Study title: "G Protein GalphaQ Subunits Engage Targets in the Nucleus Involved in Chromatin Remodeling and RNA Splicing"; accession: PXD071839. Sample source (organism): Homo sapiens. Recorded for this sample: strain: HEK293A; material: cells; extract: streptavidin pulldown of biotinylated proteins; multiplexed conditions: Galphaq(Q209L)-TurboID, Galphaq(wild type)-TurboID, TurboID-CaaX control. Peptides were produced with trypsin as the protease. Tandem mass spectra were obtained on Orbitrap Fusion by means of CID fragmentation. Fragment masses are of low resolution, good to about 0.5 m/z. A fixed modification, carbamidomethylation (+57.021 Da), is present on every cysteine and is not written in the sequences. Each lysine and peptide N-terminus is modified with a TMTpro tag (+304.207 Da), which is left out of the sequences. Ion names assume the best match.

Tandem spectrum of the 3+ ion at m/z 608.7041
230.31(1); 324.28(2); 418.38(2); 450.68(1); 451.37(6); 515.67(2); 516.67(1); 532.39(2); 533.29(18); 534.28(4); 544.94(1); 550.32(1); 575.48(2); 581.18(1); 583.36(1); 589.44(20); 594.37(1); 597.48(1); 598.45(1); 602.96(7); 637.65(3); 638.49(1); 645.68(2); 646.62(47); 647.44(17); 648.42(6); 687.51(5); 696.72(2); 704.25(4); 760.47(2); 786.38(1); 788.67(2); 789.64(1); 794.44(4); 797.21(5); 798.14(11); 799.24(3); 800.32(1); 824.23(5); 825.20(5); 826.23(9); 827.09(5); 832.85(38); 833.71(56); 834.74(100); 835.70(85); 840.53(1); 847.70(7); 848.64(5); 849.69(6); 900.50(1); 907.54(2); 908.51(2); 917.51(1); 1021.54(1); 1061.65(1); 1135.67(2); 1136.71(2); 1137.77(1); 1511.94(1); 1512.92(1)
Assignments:
mz,ion
451.37,y(1)
646.62,y(8)^2
704.25,y(9)^2
418.38,b(1)
533.29,b(2)
794.44,b(4)
907.54,b(5)
1021.54,b(6)
687.51,b(9)^2
589.44,b(7)^2 or y(7)^2
602.96,parent-H2O^3
534.28,b(2) M+1
908.51,b(5) M+1
Leading candidate: LDNFINRPVK
Certainty: firm
Monoisotopic mass: 1823.0914 Da; Explained intensity: 23%; Bonds covered: 6 of 9; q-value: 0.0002; Protein: Bifunctional ligase/repressor BirA (birA, P06709); Precursor neutral mass: 1823.090 Da; Stretches of unproven order: N3-F4, R7-V9